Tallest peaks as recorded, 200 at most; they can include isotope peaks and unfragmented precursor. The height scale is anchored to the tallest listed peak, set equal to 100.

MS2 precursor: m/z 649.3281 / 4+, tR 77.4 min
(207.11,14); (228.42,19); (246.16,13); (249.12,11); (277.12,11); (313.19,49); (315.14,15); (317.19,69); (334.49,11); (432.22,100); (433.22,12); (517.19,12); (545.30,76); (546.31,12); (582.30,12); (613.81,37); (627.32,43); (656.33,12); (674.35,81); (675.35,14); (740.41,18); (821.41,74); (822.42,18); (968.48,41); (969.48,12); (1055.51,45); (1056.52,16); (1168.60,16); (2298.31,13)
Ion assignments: [(246.16, "y2"), (249.12, "internal FE-CO"), (277.12, "internal FE"), (313.19, "b3"), (315.14, "internal QW"), (317.19, "y3"), (432.22, "y4"), (433.22, "y4 isotope"), (545.30, "y5"), (546.31, "y5 isotope"), (627.32, "b5"), (656.33, "y6-H2O"), (674.35, "y6"), (740.41, "b6"), (821.41, "y7"), (822.42, "y7 isotope"), (968.48, "y8"), (1055.51, "y9"), (1168.60, "y10")]
Candidate: IAQWQLVDSNAEALSFFELDAAR (prob. 99%)
Elemental formula: C117H176N30O37; Calculated monoisotopic mass: 2593.2813 Da; Explained intensity: 82%; Bonds covered: 12 of 22; From protein: Soluble lytic murein transglycosylase SdpA (sdpA, A0A0H3C7P1); Location: 89-111; Precursor neutral mass: 2593.283 Da

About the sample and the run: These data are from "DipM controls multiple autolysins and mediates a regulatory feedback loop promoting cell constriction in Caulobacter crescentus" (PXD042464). Source species: Caulobacter vibrioides. Sample conditions: strain: NA1000 derivative; material: cells; extract: anti-FLAG co-immunoprecipitation after formaldehyde crosslinking. The protease used was trypsin. The peptide ions were fragmented by HCD; the mass spectrometer was Q Exactive Plus.